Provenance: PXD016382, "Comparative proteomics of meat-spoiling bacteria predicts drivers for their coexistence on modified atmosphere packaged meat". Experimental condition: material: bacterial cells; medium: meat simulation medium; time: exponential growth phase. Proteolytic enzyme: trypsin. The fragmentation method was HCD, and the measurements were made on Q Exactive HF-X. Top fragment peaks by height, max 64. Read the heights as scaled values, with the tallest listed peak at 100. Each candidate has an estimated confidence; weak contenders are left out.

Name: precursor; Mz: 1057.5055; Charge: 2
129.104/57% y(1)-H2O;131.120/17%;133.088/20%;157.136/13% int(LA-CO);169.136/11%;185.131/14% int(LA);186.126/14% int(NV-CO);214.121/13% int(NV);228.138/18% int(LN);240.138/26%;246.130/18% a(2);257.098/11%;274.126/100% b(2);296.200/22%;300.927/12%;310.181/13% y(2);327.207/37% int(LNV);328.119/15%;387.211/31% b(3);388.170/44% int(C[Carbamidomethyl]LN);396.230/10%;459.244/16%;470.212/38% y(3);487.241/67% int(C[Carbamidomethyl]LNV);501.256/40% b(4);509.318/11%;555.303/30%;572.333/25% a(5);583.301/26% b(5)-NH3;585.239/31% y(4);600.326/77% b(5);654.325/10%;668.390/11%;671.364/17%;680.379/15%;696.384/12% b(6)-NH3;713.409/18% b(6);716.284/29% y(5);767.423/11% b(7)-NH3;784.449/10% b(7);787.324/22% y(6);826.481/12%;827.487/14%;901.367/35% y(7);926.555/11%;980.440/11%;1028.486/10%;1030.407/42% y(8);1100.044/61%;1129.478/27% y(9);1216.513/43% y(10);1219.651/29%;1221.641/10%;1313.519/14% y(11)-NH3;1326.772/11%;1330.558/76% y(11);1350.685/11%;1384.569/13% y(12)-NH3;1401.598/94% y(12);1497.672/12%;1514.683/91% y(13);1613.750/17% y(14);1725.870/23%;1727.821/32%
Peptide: IC[Carbamidomethyl]LNVLANSVENAMDC[Carbamidomethyl]YK
Probability correct: 0.99
Molecular formula: C88H144N24O30S3 | Monoisotopic mass: 2112.9642 Da | Mass error: +15.2 ppm | Share of listed intensity explained: 71% | Bonds covered: 15 of 17 | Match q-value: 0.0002 | Neutral mass: 2112.996 Da | Residues whose order the peaks leave open: I1-C2, Y17-K18